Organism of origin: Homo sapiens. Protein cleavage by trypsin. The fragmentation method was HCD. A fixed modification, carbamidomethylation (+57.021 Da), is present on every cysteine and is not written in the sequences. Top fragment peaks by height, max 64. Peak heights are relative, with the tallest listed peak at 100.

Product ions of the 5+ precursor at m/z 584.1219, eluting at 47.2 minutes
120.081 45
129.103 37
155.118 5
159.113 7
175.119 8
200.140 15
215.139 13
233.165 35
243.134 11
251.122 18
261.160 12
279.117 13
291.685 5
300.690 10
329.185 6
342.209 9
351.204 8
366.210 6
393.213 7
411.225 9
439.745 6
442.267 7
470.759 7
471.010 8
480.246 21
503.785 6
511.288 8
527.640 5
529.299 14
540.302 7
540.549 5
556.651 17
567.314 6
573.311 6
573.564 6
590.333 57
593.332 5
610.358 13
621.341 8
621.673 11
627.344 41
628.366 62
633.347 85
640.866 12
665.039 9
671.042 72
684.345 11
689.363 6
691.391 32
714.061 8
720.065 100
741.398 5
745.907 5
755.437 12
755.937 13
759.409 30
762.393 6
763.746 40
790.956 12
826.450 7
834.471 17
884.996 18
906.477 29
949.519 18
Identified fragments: 175.119 -> y1 | 640.866 -> y10 2+ | 691.391 -> y11 2+ | 755.437 -> y12 2+ | 790.956 -> y13 2+ | 527.640 -> y13 3+ | 834.471 -> y14 2+ | 556.651 -> y14 3+ | 884.996 -> y15 2+ | 590.333 -> y15 3+ | 949.519 -> y16 2+ | 633.347 -> y16 3+ | 671.042 -> y17 3+ | 720.065 -> y18 3+ | 763.746 -> y19 3+ | 200.140 -> b2 | 329.185 -> b3 | 442.267 -> b4 | 529.299 -> b5 | 628.366 -> b6 | 759.409 -> b7 | 906.477 -> b8 | 511.288 -> b5-H2O | 610.358 -> b6-H2O | 741.398 -> b7-H2O | 215.139 -> int. EL-CO | 233.165 -> int. FI-CO | 243.134 -> int. EL | 251.122 -> int. MF-CO | 261.160 -> int. FI | 279.117 -> int. MF | 120.081 -> immonium F | 755.937 -> y12 2+ iso1
Proposed peptides:
1) AKELSVMFIETSAKTGYNVKQLFRR (near certain, 99%)
Theoretical neutral mass: 2915.5691 Da
Precursor mass error: +1.4 ppm
Matched intensity: 74%
Backbone bonds with an ion: 15 of 24
Protein match: Ras-related protein Rab-6B (RAB6B, Q9NRW1)
Location: 145-169